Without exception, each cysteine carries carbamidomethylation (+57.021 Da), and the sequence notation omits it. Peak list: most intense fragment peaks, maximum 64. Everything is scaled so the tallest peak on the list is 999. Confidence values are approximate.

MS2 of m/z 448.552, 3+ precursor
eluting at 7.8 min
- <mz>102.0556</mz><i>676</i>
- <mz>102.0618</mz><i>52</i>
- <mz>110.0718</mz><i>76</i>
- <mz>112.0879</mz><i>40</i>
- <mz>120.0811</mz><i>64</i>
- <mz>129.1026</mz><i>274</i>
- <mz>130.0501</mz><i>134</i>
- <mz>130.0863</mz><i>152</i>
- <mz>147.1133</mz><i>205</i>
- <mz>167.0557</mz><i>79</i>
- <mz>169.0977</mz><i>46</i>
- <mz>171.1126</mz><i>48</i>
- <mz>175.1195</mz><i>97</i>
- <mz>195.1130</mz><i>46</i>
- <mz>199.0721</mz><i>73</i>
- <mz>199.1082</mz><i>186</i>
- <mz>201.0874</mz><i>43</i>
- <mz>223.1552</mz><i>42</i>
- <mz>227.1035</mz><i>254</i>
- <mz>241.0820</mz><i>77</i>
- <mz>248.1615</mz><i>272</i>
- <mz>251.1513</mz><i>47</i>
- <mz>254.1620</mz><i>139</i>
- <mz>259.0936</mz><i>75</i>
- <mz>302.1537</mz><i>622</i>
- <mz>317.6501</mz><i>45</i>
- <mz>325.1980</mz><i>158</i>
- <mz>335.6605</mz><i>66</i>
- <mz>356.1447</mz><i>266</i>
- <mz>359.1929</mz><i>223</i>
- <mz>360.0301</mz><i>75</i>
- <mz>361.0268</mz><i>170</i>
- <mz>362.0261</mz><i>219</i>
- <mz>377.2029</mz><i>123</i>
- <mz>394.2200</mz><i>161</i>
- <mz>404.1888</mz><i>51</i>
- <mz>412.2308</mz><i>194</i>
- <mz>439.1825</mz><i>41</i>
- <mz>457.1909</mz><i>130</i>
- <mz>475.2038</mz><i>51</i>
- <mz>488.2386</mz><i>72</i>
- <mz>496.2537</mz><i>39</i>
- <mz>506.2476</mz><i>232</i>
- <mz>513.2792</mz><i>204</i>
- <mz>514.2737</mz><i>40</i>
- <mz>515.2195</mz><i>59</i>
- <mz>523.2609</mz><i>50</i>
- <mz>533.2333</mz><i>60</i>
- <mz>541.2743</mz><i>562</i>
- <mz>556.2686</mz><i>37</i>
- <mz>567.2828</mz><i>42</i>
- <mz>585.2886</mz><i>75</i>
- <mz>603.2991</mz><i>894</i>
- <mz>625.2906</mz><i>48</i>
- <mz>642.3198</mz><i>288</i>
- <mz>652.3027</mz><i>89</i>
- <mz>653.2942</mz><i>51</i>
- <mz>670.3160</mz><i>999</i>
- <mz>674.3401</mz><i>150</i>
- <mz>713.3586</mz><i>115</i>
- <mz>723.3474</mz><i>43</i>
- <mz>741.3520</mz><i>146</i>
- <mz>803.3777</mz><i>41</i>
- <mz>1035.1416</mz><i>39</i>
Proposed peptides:
  RPASEEAPEETK	probable, 90%
Calculated monoisotopic mass: 1342.6365 Da
Matched intensity: 83%
Bond coverage: 10 of 11
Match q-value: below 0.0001
Observed mass: 1342.634 Da
Order not fixed by the main ion series: R1-P2
Interpreted peaks: y1 147.11, y2 248.16, y3 377.20, y4 506.25, y5 603.30, y5 2+ 302.15, y6 674.34, y7 803.38, b2 254.16, b3 325.20, b4 412.23, b5 541.27, b6 670.32, b6 2+ 335.66, b7 741.35, y1-H2O 129.10, y1-NH3 130.09, y3-H2O 359.19, y4-H2O 488.24, y5-H2O 585.29, b4-H2O 394.22, b5-H2O 523.26, b6-H2O 652.30, b6-NH3 653.29, b7-H2O 723.35, a5 513.28, a6 642.32, a7 713.36, internal-PA 169.10, internal-PE-CO 199.11, internal-EA 201.09, internal-PE 227.10, internal-EE-H2O 241.08, internal-EE 259.09, internal-PEE 356.14, internal-PEET 457.19, immonium E 102.06, immonium R-NH3 112.09

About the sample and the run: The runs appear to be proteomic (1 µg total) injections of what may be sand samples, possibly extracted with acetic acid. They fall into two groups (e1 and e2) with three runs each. For digestion, trypsin was used. Fragment ions were generated by HCD.